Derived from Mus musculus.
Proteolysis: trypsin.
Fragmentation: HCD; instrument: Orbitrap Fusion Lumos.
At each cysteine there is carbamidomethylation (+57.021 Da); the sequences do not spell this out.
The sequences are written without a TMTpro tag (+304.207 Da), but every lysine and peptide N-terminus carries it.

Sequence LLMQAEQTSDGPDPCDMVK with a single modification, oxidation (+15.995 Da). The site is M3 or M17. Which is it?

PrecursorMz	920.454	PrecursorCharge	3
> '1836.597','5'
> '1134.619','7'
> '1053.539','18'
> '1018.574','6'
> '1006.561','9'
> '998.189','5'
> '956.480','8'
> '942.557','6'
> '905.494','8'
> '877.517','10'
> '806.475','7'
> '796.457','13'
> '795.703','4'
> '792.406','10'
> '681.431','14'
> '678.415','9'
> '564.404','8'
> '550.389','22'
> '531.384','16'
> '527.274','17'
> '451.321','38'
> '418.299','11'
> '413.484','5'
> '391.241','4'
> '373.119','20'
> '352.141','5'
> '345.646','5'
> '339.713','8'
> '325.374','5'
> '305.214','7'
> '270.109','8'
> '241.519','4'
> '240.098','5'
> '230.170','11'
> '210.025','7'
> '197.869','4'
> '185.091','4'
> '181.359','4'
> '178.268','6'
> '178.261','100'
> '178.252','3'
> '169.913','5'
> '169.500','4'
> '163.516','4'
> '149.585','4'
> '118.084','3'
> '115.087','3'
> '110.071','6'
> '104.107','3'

There is a fit between y(6)^2 at 527.274, y(3) at 681.431 and y(6) at 1053.539 and M3, and none between y(6)^2 at 527.274, y(3) at 681.431 and y(6) at 1053.539 and M17. Site: M3. Peptide: LLM[Oxidation]QAEQTSDGPDPCDMVK.

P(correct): 0.99
Assigned peaks: 451.321 is y(1); 550.389 is y(2); 681.431 is y(3); 796.457 is y(4); 956.480 is y(5); 1053.539 is y(6); 527.274 is y(6)^2; 418.299 is b(1); 531.384 is b(2); 678.415 is b(3); 806.475 is b(4); 877.517 is b(5); 1006.561 is b(6); 1134.619 is b(7); 942.557 is b(6)-CH4SO; 270.109 is DGP internal; 373.119 is DPC internal; 305.214 is whole tag